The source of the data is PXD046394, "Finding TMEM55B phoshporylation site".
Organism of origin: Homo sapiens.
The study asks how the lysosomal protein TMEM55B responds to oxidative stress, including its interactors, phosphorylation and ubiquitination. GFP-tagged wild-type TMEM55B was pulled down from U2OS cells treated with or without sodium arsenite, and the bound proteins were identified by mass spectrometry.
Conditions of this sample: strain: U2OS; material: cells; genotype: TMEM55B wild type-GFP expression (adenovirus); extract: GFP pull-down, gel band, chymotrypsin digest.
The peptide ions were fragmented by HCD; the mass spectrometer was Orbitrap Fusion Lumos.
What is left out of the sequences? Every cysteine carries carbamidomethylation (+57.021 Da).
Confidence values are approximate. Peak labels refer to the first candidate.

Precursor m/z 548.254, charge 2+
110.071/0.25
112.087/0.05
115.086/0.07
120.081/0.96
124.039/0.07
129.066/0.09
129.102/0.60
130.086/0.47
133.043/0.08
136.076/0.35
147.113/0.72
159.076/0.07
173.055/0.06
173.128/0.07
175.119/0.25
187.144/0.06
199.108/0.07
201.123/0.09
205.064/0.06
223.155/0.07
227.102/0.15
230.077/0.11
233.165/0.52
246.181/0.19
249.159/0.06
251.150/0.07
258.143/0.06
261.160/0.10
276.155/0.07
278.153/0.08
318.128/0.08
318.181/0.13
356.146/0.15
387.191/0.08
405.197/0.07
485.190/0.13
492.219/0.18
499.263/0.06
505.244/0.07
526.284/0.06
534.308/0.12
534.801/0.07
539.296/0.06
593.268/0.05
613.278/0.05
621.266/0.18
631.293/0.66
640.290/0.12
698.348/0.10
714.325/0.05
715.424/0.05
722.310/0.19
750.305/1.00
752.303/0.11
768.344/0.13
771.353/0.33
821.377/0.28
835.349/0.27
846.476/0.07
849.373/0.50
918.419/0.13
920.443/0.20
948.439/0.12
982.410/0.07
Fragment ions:
imm. F 120.08
y1-H2O 129.10
y1-NH3 130.09
y1 147.11
a2 233.17
y2-H2O 258.14
b2 261.16
y2 276.16
b3 318.18
int PEE 356.15
y3-H2O 387.19
y3 405.20
int PEEE 485.19
y5-H2O 613.28
y5 631.29
y6-CH4SO 714.33
y7-CH4SO 771.35
y7 835.35
y8-CH4SO 918.42
y8 982.41
First choice: LFGM(+15.99)PEEEK (almost certain)
Modified residues: oxidation on M4
Monoisotopic mass: 1094.4954 Da
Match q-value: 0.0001
Precursor neutral mass: 1094.493 Da
Stretches of unproven order: P5-E6